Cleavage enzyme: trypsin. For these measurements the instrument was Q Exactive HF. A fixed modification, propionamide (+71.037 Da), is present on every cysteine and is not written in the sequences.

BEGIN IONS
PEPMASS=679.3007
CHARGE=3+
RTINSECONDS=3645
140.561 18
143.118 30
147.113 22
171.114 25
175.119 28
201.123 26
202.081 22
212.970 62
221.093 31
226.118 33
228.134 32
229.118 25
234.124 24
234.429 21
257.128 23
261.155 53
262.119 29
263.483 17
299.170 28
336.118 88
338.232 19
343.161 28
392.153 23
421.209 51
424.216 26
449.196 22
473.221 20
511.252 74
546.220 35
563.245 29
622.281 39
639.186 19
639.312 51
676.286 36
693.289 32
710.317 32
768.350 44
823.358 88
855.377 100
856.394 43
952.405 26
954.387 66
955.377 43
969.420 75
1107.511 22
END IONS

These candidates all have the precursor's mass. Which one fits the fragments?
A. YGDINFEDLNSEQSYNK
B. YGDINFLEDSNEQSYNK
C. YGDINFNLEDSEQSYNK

A fits best.

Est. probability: 0.99
Peak identities: 855.38: y7+; 336.12: b3+; 969.42: y8+; 511.25: y4+; 954.39: b8+; 261.16: y2+; 421.21: a4+; 639.31: y5+; 768.35: y6+; 622.28: y5-NH3+; 546.22: b5-NH3+; 228.13: internal-IN; 693.29: b6-NH3+; 710.32: b6+; 221.09: b2+; 262.12: internal-NF; 563.25: b5+; 343.16: internal-DIN; 424.22: y3+; 201.12: internal-DI-CO; 952.41: y8-NH3+; 229.12: internal-DI; 234.12: internal-NF-CO; 202.08: internal-NS; 147.11: y1+; 449.20: b4+